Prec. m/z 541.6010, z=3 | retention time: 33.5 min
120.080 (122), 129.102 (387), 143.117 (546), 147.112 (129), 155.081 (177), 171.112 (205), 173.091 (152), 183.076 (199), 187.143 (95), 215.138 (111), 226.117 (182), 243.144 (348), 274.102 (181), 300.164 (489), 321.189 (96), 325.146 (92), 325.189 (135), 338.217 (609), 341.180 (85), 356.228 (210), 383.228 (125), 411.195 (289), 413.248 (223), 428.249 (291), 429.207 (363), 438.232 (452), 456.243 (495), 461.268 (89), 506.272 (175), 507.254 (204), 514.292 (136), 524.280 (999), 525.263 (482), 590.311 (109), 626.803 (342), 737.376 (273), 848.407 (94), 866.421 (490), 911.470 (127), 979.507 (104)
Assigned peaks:
y1: 147.112
y4: 461.268
y5: 590.311
y6: 737.376
y7: 866.421
y8: 979.507
y11++: 626.803
y1-H2O: 129.102
y7-H2O: 848.407
b2-H2O: 183.076
a2: 173.091
internal GDT: 274.102
immonium F: 120.080
Possible sequences:
#1 EAGLGDTIEFEDAKK (99%)
Elemental formula: C70H111N17O27 | Theoretical neutral mass: 1621.7835 Da | Precursor mass error: -1.5 ppm | Bond coverage: 7 of 14 | From protein: FHA domain-containing protein (edc-4, A0A8S4QCB9) | Location: 207-221 | Measured neutral mass: 1621.781 Da | Residues the ladder does not order: E1-L4, G5-T7, D12-K14

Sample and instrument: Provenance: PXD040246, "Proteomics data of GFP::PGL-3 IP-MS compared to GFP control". Organism: Caenorhabditis elegans. Protein cleavage by trypsin. Acquired on Orbitrap Exploris 480 with HCD.